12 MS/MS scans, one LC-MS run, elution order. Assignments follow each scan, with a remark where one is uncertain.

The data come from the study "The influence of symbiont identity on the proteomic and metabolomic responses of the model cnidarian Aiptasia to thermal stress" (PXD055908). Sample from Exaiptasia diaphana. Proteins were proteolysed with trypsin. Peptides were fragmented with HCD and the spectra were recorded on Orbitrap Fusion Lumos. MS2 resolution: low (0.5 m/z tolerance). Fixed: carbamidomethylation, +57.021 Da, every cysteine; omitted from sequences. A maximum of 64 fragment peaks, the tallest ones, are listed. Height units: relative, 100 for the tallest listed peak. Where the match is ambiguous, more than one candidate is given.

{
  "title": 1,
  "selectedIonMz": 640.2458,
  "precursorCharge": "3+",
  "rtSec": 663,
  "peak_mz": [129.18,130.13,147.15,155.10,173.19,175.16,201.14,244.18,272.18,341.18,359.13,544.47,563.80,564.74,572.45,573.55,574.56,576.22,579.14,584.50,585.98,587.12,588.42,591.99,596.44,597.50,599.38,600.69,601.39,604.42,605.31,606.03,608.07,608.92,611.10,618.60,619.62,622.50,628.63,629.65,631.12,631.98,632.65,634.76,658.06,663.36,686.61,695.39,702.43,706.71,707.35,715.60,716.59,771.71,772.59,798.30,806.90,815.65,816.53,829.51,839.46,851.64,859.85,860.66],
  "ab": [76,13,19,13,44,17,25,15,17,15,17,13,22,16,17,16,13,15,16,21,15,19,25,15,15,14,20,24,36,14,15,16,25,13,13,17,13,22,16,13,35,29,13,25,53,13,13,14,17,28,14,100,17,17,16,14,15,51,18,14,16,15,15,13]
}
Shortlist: {"ECSIDNGGCSHTCHER": "99%"}
Elemental formula: C71H111N27O30S3; Calculated monoisotopic mass: 1917.7152 Da; Precursor error: +0.2 ppm; Explained intensity: 25%; Taxon: Exaiptasia diaphana
Interpreted peaks: 175.16 (y1+) | 359.13 (b3-H2O+) | 572.45 (y9++) | 601.39 (y4+) | 605.31 (b5+) | 658.06 (y11++) | 702.43 (y5+) | 715.60 (y12++) | 815.65 (y14++) | 839.46 (y6+)

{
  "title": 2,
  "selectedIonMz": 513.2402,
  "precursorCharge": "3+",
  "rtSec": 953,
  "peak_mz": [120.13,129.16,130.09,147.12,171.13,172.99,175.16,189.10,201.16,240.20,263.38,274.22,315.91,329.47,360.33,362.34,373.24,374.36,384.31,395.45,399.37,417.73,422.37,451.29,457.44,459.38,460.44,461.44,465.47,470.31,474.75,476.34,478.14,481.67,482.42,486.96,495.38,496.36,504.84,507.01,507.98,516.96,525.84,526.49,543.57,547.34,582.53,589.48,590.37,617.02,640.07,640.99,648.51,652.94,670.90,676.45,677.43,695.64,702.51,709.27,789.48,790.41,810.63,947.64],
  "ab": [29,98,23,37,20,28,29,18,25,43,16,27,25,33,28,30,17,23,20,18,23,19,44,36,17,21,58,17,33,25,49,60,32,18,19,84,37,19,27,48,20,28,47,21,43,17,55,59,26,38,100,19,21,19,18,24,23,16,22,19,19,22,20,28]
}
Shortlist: {"EKEDSNSANSSNKK": "65%", "SGCGYDNAGVSPVVR": "5%"}
Another sequence also explains some of the peaks.
Interpreted peaks under the best match: 129.16 (y1-H2O+) | 147.12 (y1+) | 240.20 (b2-H2O+) | 476.34 (y4+) | 589.48 (b5+) | 590.37 (b5+ isotope) | 790.41 (b7+)

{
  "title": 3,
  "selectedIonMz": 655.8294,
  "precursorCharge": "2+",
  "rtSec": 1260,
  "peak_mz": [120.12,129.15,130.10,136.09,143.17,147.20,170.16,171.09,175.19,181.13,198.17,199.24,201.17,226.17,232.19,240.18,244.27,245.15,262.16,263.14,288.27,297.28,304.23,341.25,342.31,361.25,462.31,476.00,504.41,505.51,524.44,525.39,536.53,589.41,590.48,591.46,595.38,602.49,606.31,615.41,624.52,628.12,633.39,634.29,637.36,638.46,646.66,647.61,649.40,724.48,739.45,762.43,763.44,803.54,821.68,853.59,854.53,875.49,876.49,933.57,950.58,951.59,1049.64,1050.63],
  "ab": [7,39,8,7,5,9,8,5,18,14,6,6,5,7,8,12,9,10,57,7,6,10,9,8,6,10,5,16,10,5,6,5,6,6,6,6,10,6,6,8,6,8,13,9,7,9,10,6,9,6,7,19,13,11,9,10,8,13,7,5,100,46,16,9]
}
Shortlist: {"NM[+15.9949]VPEEAHVLR": "99%"}
Elemental formula: C55H91N17O18S; Calculated monoisotopic mass: 1309.6449 Da; Precursor error: -0.5 ppm; Explained intensity: 44%
Interpreted peaks: 175.19 (y1+) | 244.27 (b2-H2O+) | 245.15 (b2-NH3+) | 262.16 (b2+) | 288.27 (y2+) | 361.25 (b3+) | 476.00 (y8++) | 524.44 (y4+) | 595.38 (y5+) | 724.48 (y6+) | 853.59 (y7+) | 933.57 (y8-NH3+) | 950.58 (y8+) | 951.59 (y8+ isotope) | 1049.64 (y9+) | 1050.63 (y9+ isotope)

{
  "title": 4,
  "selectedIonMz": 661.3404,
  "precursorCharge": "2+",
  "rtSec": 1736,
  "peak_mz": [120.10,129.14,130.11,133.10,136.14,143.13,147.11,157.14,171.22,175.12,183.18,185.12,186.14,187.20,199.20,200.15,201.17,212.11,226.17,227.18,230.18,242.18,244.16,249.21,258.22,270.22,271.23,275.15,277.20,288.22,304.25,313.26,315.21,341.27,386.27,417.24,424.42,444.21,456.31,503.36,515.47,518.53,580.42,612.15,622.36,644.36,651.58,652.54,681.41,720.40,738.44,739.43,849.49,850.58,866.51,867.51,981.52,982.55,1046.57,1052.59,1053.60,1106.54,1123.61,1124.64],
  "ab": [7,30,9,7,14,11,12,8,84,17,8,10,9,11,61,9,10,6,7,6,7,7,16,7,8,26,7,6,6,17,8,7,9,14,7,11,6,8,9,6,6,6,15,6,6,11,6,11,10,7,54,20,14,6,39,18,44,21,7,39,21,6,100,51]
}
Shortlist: {"VVAADQGTYELR": "99%"}
Elemental formula: C57H92N16O20; Calculated monoisotopic mass: 1320.6674 Da; Precursor error: -0.9 ppm; Explained intensity: 71%; Taxon: Exaiptasia diaphana
Interpreted peaks: 136.14 (immonium Y) | 157.14 (y1-H2O+) | 171.22 (a2+) | 175.12 (y1+) | 199.20 (b2+) | 242.18 (a3+) | 270.22 (b3+) | 288.22 (y2+) | 313.26 (a4+) | 341.27 (b4+) | 417.24 (y3+) | 456.31 (b5+) | 580.42 (y4+) | 652.54 (prec-H2O++) | 681.41 (y5+) | 720.40 (y6-H2O+) | 738.44 (y6+) | 739.43 (y6+ isotope) | 849.49 (y7-NH3+) | 850.58 (y7-NH3+ isotope) | 866.51 (y7+) | 867.51 (y7+ isotope) | 981.52 (y8+) | 982.55 (y8+ isotope) | 1052.59 (y9+) | 1053.60 (y9+ isotope) | 1106.54 (y10-NH3+) | 1123.61 (y10+) | 1124.64 (y10+ isotope)

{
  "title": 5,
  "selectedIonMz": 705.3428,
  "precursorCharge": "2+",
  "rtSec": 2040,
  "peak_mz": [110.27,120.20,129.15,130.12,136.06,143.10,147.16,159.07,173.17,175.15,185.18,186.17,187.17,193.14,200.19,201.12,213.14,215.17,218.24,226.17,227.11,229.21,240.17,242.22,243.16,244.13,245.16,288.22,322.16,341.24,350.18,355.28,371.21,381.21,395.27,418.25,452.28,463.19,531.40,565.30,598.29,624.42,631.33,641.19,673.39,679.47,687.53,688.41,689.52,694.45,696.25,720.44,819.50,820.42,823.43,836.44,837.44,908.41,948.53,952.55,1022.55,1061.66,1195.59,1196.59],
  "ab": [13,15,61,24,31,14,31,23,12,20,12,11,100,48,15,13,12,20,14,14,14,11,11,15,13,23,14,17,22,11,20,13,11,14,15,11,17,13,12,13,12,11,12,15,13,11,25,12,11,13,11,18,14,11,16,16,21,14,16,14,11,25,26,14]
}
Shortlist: {"TIDQEEELAYAK": "99%"}
Elemental formula: C61H96N14O24; Calculated monoisotopic mass: 1408.6722 Da; Precursor error: -0.8 ppm; Explained intensity: 37%; Taxon: Exaiptasia diaphana
Interpreted peaks: 129.15 (y1-H2O+) | 136.06 (immonium Y) | 147.16 (y1+) | 187.17 (a2+) | 200.19 (y2-H2O+) | 215.17 (b2+) | 218.24 (y2+) | 381.21 (y3+) | 452.28 (y4+) | 565.30 (y5+) | 598.29 (y10++) | 694.45 (y6+) | 696.25 (prec-H2O++) | 823.43 (y7+) | 952.55 (y8+) | 1195.59 (y10+) | 1196.59 (y10+ isotope)

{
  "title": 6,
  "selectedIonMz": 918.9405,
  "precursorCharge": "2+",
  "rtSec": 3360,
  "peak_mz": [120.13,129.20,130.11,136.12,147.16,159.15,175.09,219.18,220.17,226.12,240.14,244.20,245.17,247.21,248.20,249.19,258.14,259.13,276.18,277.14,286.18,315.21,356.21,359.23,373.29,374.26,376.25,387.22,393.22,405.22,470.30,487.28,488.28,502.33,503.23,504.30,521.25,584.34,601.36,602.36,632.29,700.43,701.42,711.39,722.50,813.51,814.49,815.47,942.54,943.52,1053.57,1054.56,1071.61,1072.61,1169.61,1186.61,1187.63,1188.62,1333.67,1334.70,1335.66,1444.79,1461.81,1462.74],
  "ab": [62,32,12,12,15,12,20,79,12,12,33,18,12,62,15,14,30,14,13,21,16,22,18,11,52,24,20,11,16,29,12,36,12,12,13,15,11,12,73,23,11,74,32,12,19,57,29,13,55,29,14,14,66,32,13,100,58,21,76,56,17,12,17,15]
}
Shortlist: {"VFEQFDEELVNNPTR": "99%"}
Elemental formula: C81H121N21O28; Calculated monoisotopic mass: 1835.8690 Da; Precursor error: -1.4 ppm; Explained intensity: 74%
Interpreted peaks: 120.13 (immonium F) | 175.09 (y1+) | 219.18 (a2+) | 247.21 (b2+) | 258.14 (y2-H2O+) | 276.18 (y2+) | 356.21 (y3-NH3+) | 359.23 (b3-NH3+) | 373.29 (y3+) | 376.25 (b3+) | 470.30 (y4-NH3+) | 487.28 (y4+) | 488.28 (y4+ isotope) | 504.30 (b4+) | 584.34 (y5-NH3+) | 601.36 (y5+) | 602.36 (y5+ isotope) | 700.43 (y6+) | 701.42 (y6+ isotope) | 722.50 (y12-H2O++) | 813.51 (y7+) | 814.49 (y7+ isotope) | 942.54 (y8+) | 943.52 (y8+ isotope) | 1053.57 (y9-H2O+) | 1054.56 (y9-NH3+) | 1071.61 (y9+) | 1072.61 (y9+ isotope) | 1169.61 (y10-NH3+) | 1186.61 (y10+) | 1187.63 (y10+ isotope) | 1333.67 (y11+) | 1334.70 (y11+ isotope) | 1444.79 (y12-NH3+) | 1461.81 (y12+) | 1462.74 (y12+ isotope)

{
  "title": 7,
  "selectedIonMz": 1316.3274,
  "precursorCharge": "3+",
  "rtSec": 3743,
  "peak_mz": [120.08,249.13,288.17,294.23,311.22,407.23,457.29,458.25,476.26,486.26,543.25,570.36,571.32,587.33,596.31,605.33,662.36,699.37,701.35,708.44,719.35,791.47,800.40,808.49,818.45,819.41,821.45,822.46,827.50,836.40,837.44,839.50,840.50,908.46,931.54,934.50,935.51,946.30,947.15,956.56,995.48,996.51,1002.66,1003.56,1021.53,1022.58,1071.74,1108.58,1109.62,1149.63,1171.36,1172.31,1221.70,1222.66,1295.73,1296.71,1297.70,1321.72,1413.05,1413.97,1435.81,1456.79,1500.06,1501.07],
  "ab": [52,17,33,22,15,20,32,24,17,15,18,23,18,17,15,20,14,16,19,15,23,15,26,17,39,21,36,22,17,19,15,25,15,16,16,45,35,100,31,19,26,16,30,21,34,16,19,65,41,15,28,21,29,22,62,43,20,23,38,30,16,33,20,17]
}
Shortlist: {"GTFTSEGGVLSSPETGVSIHIPQGAIEPNKEQEIYFK": "90%"}
Elemental formula: C176H272N44O59; Calculated monoisotopic mass: 3945.9636 Da; Precursor error: -0.8 ppm; Explained intensity: 45%; Taxon: Exaiptasia diaphana
Interpreted peaks: 120.08 (immonium F) | 288.17 (b3-H2O+) | 294.23 (y2+) | 407.23 (b4+) | 457.29 (y3+) | 476.26 (b5-H2O+) | 570.36 (y4+) | 605.33 (b6-H2O+) | 662.36 (b7-H2O+) | 699.37 (y5+) | 719.35 (b8-H2O+) | 818.45 (b9-H2O+) | 819.41 (b9-H2O+ isotope) | 827.50 (y6+) | 836.40 (b9+) | 931.54 (b10-H2O+) | 946.30 (y16++) | 956.56 (y7+) | 1002.66 (y17++) | 1171.36 (y20++) | 1295.73 (y10+) | 1296.71 (y10+ isotope) | 1321.72 (a14+) | 1413.05 (y25++) | 1500.06 (y27++)

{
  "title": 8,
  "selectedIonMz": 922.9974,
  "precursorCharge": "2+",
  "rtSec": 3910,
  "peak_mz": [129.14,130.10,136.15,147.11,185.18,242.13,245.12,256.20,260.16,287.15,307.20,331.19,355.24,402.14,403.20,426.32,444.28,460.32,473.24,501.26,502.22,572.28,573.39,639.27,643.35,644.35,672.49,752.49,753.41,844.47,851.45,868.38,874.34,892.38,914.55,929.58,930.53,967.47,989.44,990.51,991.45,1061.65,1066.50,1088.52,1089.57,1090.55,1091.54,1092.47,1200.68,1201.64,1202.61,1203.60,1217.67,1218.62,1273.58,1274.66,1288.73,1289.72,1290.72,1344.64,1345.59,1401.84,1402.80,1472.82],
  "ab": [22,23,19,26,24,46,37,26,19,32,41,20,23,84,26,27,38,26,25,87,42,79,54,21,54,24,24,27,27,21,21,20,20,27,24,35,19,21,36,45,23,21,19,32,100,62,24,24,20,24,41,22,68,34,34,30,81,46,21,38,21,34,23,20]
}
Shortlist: {"STAIALAQCGAEVIALTR": "99%"}
Elemental formula: C78H137N23O26S; Calculated monoisotopic mass: 1843.9826 Da; Precursor error: -1.3 ppm; Explained intensity: 34%; Taxon: Exaiptasia diaphana
Interpreted peaks: 242.13 (b3-H2O+) | 260.16 (b3+) | 355.24 (b4-H2O+) | 426.32 (b5-H2O+) | 444.28 (b5+) | 460.32 (y4+) | 672.49 (y6+) | 929.58 (y9+) | 930.53 (y9+ isotope) | 1089.57 (y10+) | 1090.55 (y10+ isotope) | 1200.68 (y11-NH3+) | 1217.67 (y11+) | 1218.62 (y11+ isotope) | 1288.73 (y12+) | 1289.72 (y12+ isotope) | 1401.84 (y13+) | 1402.80 (y13+ isotope) | 1472.82 (y14+)

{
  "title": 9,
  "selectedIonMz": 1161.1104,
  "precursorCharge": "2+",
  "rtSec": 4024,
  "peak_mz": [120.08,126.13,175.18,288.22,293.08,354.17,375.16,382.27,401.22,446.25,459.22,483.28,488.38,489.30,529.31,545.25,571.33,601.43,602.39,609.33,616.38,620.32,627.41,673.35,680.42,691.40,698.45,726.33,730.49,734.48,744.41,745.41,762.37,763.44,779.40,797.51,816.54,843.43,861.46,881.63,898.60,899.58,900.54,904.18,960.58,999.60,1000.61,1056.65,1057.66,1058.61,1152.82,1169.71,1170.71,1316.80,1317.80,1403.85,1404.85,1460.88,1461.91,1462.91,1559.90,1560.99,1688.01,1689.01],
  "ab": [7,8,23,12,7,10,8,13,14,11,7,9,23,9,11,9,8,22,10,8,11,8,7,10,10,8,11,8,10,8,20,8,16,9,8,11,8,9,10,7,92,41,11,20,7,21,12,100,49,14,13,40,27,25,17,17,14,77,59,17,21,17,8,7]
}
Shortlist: {"AGLGM[+15.9949]TSGAVGSFIGTPAEISLIR": "99%"}
Elemental formula: C101H169N27O33S; Calculated monoisotopic mass: 2320.2097 Da; Precursor error: -1.5 ppm; Explained intensity: 79%; Taxon: Exaiptasia diaphana
Interpreted peaks: 120.08 (immonium F) | 175.18 (y1+) | 288.22 (y2+) | 401.22 (y3+) | 446.25 (b5+) | 488.38 (y4+) | 489.30 (y4+ isotope) | 529.31 (b6-H2O+) | 601.43 (y5+) | 602.39 (y5+ isotope) | 616.38 (b7-H2O+) | 673.35 (b8-H2O+) | 691.40 (b8+) | 730.49 (y6+) | 734.48 (a9+) | 744.41 (b9-H2O+) | 745.41 (b9-H2O+ isotope) | 762.37 (b9+) | 763.44 (b9+ isotope) | 843.43 (b10-H2O+) | 861.46 (b10+) | 881.63 (y8-NH3+) | 898.60 (y8+) | 899.58 (y8+ isotope) | 999.60 (y9+) | 1000.61 (y9+ isotope) | 1056.65 (y10+) | 1057.66 (y10+ isotope) | 1169.71 (y11+) | 1170.71 (y11+ isotope) | 1316.80 (y12+) | 1317.80 (y12+ isotope) | 1403.85 (y13+) | 1404.85 (y13+ isotope) | 1460.88 (y14+) | 1461.91 (y14+ isotope) | 1559.90 (y15+) | 1560.99 (y15+ isotope) | 1688.01 (y17+) | 1689.01 (y17+ isotope)

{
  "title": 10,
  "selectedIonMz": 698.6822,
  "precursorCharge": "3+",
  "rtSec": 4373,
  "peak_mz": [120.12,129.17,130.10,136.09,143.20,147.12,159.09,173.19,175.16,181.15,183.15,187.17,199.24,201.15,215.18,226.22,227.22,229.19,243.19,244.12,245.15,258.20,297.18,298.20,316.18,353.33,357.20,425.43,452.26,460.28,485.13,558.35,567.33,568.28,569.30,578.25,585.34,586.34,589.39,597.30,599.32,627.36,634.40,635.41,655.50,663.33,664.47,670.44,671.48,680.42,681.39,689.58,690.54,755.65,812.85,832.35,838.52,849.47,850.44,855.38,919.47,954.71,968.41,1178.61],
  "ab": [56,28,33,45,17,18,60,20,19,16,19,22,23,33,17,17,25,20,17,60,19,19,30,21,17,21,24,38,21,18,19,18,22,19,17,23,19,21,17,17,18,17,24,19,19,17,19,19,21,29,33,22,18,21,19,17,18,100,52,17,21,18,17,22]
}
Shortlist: {"WGLLDSLMSEIPGKDNYR": "99%"}
Elemental formula: C93H144N24O29S; Calculated monoisotopic mass: 2093.0252 Da; Precursor error: -0.2 ppm; Explained intensity: 35%; Taxon: Exaiptasia diaphana
Interpreted peaks: 136.09 (immonium Y) | 159.09 (immonium W) | 175.16 (y1+) | 244.12 (b2+) | 357.20 (b3+) | 425.43 (y7++) | 452.26 (y3+) | 567.33 (y4+) | 585.34 (b5+) | 655.50 (y11++) | 755.65 (y13++ or b14-H2O++) | 812.85 (y14++ or b15-H2O++) | 849.47 (y7+) | 850.44 (y7+ isotope) | 954.71 (y17++) | 1178.61 (y10+)

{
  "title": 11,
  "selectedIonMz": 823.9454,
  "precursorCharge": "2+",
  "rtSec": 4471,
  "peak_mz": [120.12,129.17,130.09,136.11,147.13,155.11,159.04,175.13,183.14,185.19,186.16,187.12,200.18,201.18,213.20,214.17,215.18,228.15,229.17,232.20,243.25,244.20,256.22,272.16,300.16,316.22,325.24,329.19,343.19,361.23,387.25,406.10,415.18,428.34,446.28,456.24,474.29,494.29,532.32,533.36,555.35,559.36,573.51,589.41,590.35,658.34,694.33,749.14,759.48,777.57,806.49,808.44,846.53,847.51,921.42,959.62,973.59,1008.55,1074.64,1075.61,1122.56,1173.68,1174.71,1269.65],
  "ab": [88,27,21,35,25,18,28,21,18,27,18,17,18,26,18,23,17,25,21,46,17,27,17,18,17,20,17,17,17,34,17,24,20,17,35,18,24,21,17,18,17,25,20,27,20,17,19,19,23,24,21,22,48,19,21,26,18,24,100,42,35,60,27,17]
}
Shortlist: {"ASSDLVDLSTVLEGLK": "99%"}
Elemental formula: C71H123N17O27; Calculated monoisotopic mass: 1645.8774 Da; Precursor error: -0.7 ppm; Explained intensity: 39%; Taxon: Exaiptasia diaphana
Interpreted peaks: 129.17 (y1-H2O+) | 147.13 (y1+) | 159.04 (b2+) | 228.15 (b3-H2O+) | 343.19 (b4-H2O+) | 361.23 (b4+) | 446.28 (y4+) | 456.24 (b5-H2O+) | 474.29 (b5+) | 555.35 (b6-H2O+) | 559.36 (y5+) | 658.34 (y6+) | 759.48 (y7+) | 846.53 (y8+) | 847.51 (y8+ isotope) | 959.62 (y9+) | 1074.64 (y10+) | 1075.61 (y10+ isotope) | 1173.68 (y11+) | 1174.71 (y11+ isotope)

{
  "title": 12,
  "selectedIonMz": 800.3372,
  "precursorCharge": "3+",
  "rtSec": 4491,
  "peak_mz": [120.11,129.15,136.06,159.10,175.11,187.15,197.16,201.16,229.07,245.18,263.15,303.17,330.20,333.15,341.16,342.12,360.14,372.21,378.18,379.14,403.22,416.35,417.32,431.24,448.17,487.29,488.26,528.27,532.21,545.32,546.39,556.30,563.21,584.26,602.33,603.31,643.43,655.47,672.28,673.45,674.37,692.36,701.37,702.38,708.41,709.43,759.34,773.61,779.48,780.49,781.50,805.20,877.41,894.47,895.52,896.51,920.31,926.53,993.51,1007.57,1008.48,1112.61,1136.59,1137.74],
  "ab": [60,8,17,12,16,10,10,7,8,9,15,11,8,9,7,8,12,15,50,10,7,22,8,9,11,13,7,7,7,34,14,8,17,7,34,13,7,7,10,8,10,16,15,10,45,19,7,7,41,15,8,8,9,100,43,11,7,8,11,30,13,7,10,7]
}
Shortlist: {"[-17.0265]-QIFDDVCGDDDEIDAYELQR": "99%"}
Elemental formula: C101H147N25O41S; Calculated monoisotopic mass: 2397.9907 Da; Precursor error: -0.4 ppm; Explained intensity: 63%
Interpreted peaks: 120.11 (immonium F) | 136.06 (immonium Y) | 175.11 (y1+) | 197.16 (a2+) | 303.17 (y2+) | 372.21 (b3+) | 416.35 (y3+) | 417.32 (y3+ isotope) | 431.24 (b7++) | 487.29 (b4+) | 528.27 (y4-NH3+) | 545.32 (y4+) | 546.39 (y4+ isotope) | 584.26 (b5-H2O+) | 602.33 (b5+) | 603.31 (b5+ isotope) | 701.37 (b6+) | 708.41 (y5+) | 709.43 (y5+ isotope) | 779.48 (y6+) | 780.49 (y6+ isotope) | 877.41 (y7-NH3+) | 894.47 (y7+) | 895.52 (y7+ isotope) | 1007.57 (y8+) | 1008.48 (y8+ isotope) | 1136.59 (y9+) | 1137.74 (y9+ isotope)